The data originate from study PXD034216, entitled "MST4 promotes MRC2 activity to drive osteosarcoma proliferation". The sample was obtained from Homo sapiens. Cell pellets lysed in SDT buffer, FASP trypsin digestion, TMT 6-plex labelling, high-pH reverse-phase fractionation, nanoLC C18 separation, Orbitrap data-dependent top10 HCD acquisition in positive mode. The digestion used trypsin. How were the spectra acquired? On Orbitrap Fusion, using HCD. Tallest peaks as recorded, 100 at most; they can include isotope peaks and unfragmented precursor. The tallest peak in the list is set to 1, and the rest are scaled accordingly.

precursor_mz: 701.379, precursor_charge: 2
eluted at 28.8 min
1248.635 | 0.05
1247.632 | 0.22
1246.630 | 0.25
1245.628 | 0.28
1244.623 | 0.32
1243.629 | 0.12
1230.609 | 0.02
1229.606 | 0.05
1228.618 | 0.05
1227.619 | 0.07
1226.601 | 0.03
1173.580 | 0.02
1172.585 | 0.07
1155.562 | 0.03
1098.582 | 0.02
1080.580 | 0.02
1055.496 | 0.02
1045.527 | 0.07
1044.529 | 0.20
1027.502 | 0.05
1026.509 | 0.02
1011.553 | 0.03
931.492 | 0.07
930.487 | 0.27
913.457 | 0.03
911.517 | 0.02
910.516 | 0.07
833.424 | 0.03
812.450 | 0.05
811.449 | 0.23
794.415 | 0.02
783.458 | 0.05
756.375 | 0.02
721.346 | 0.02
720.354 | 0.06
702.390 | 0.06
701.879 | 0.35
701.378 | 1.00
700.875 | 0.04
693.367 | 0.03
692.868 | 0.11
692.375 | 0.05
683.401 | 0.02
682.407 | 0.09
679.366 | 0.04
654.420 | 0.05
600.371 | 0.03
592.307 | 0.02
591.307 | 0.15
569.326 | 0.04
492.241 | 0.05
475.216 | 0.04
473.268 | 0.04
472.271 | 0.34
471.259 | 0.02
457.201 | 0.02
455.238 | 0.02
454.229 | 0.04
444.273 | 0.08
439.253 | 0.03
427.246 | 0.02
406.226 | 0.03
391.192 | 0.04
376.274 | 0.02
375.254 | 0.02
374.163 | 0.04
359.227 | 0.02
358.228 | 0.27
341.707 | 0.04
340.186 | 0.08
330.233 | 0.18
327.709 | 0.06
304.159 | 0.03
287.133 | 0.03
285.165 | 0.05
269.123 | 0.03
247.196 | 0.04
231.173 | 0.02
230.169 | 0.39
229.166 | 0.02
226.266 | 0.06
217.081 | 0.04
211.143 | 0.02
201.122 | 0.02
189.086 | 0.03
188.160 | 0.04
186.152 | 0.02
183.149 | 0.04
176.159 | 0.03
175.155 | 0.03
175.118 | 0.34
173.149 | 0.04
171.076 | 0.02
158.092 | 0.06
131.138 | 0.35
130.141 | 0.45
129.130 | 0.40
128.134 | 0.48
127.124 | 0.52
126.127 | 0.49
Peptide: (tmt)-QNPIEVTSER
Reliability: high
Formula: C56[13C]4H101N16[15N]O21; Calculated monoisotopic mass: 1400.7462 Da; Bond coverage: 9 of 9; Species: Homo sapiens
Fragment annotation: 175.118 (y1), 304.159 (y2), 391.192 (y3), 492.241 (y4), 591.307 (y5), 720.354 (y6), 930.487 (y8), 1044.529 (y9), 358.228 (b1), 472.271 (b2), 569.326 (b3), 682.407 (b4), 811.449 (b5), 910.516 (b6), 158.092 (y1-NH3), 287.133 (y2-NH3), 374.163 (y3-NH3), 475.216 (y4-NH3), 913.457 (y8-NH3), 1026.509 (y9-H2O), 1027.502 (y9-NH3), 794.415 (b5-NH3), 1080.580 (b8-H2O), 330.233 (a1), 444.273 (a2), 783.458 (a5), 692.375 (precursor-H2O^2), 692.868 (precursor-NH3^2), 701.378 (precursor^2), 171.076 (int TS-H2O), 183.149 (int PI-CO), 189.086 (int TS), 201.122 (int VT), 211.143 (int PI), 217.081 (int SE), 340.186 (int PIE), 439.253 (int PIEV), 454.229 (int NPIE), 230.169 (cleaved tag), 126.127 (reporter), 127.124 (reporter), 128.134 (reporter), 129.130 (reporter), 130.141 (reporter), 131.138 (reporter), 231.173 (cleaved tag 13C), 359.227 (b1 13C), 592.307 (y5 13C), 693.367 (precursor-NH3^2 13C), 701.879 (precursor^2 13C), 812.450 (b5 13C), 911.517 (b6 13C), 931.492 (y8 13C), 1045.527 (y9 13C)